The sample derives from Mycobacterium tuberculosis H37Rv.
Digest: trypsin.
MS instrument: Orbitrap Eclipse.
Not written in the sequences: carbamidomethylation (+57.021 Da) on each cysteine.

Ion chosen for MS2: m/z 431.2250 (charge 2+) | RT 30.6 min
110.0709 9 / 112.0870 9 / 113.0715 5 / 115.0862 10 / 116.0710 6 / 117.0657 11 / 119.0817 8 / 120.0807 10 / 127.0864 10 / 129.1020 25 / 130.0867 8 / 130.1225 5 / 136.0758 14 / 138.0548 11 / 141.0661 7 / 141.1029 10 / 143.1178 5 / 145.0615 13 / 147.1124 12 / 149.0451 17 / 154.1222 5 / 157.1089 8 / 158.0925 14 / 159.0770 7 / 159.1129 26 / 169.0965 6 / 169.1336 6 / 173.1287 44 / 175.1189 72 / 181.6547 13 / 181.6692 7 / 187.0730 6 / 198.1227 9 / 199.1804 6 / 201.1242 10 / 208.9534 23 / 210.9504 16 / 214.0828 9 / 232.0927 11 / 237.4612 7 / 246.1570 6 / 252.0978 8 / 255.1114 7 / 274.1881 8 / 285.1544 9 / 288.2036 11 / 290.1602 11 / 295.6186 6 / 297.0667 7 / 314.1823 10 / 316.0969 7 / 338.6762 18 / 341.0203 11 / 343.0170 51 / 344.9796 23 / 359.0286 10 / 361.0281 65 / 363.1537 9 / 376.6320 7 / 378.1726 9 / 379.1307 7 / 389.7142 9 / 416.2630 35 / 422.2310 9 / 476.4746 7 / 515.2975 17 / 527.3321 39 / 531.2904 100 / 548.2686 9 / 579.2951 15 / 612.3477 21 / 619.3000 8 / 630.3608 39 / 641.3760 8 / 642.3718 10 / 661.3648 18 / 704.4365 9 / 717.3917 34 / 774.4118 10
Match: SGSVDQLR
Assignment confidence: 99%
Mods: none
Elemental formula: C34H60N12O14
Calculated mass: 860.4352 Da
Intensity explained: 33%
Backbone bonds with an ion: 7 of 7
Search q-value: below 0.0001
From protein: Nucleoside triphosphate pyrophosphohydrolase (mazG, P96379)
Taxon: Mycobacterium tuberculosis
Stretches of unproven order: none
What each peak is: 112.0870 = immonium R-NH3, 117.0657 = a2, 145.0615 = b2, 157.1089 = y1-H2O, 158.0925 = y1-NH3, 175.1189 = y1, 214.0828 = b3-H2O, 232.0927 = b3, 288.2036 = y2, 416.2630 = y3, 531.2904 = y4, 612.3477 = y5-H2O, 630.3608 = y5, 717.3917 = y6, 774.4118 = y7